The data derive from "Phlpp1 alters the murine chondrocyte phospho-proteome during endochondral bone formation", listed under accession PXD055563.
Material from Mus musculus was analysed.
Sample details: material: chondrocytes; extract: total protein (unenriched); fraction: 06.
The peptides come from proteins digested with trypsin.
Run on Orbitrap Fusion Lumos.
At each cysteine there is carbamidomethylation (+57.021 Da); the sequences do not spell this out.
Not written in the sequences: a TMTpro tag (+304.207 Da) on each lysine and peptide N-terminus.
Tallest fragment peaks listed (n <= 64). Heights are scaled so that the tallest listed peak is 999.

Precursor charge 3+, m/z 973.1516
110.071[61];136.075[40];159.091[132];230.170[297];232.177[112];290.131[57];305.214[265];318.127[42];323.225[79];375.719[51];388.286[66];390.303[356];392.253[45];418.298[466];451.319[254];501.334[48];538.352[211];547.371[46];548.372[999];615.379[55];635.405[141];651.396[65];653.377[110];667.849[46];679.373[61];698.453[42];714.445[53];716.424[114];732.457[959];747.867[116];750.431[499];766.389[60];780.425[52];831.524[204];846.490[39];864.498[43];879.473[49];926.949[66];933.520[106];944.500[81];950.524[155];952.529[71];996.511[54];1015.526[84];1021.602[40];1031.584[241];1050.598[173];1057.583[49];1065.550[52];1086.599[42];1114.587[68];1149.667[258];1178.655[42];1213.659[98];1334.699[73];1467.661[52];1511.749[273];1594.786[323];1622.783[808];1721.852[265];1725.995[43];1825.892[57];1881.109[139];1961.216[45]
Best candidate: LEREEIMECQVMWEPDSK, confident, 99%
PTMs: only the fixed ones; Formula: C113[13C]14H203N27[15N]4O40S3; Monoisotopic mass: 2916.4317 Da; Precursor error: +0.4 ppm; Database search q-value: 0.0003
Fragment assignments: immonium W = 159.091, whole tag = 305.214, y4 2+ = 375.719, a1 = 390.303, b1 = 418.298, y1 = 451.319, y2 = 538.352, y3 = 653.377, b8 2+ = 667.849, b9 2+ = 747.867, y4 = 750.431, y5 = 879.473, b12 2+ = 926.949, b5-NH3 = 944.500, b6-NH3 = 1057.583, y6 = 1065.550, b8 = 1334.699, a10 = 1594.786, b10 = 1622.783, b11 = 1721.852